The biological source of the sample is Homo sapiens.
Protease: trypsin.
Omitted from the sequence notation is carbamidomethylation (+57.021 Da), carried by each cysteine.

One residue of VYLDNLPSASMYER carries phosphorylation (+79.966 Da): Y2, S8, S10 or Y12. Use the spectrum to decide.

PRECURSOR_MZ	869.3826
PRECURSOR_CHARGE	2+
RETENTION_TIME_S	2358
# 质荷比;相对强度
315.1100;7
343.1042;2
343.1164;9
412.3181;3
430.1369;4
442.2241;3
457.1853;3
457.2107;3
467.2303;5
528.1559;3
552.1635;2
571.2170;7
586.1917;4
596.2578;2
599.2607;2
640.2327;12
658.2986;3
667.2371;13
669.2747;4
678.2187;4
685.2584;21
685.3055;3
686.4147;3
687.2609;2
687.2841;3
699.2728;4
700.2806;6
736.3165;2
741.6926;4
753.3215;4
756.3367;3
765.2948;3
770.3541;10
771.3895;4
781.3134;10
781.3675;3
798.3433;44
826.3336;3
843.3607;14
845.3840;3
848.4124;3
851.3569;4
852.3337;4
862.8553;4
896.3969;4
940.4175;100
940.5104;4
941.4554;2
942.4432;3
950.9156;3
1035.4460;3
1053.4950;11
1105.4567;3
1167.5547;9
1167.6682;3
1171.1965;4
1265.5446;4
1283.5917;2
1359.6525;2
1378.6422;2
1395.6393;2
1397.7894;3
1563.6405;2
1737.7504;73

The site is Y2: VY[Phospho]LDNLPSASMYER. A modification at Y2 accounts for b5 at 685.2584, b6 at 798.3433 and y8 at 940.4175, whereas one at S8 does not. Ion evidence (b5 at 685.2584, b6 at 798.3433 and y8 at 940.4175) fits Y2, not S10. Fits Y2, not Y12: b5 at 685.2584, b6 at 798.3433 and y8 at 940.4175.

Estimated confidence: almost certain
Explained peaks: a2 = 315.11 | b2 = 343.10 | y3 = 467.23 | b4 = 571.22 | internal Y[Phospho]LDN = 586.19 | b5-H2O = 667.24 | b5 = 685.26 | y5 = 685.31 | y6 = 756.34 | b6-NH3 = 781.31 | b6 = 798.34 | y7-NH3 = 826.33 | y7 = 843.36 | y8 = 940.42 | b9-H2O = 1035.45 | y9 = 1053.50 | y10 = 1167.55 | y11-NH3 = 1265.54 | y12-NH3 = 1378.64 | y12 = 1395.64 | b13 = 1563.64 | prec = 1737.75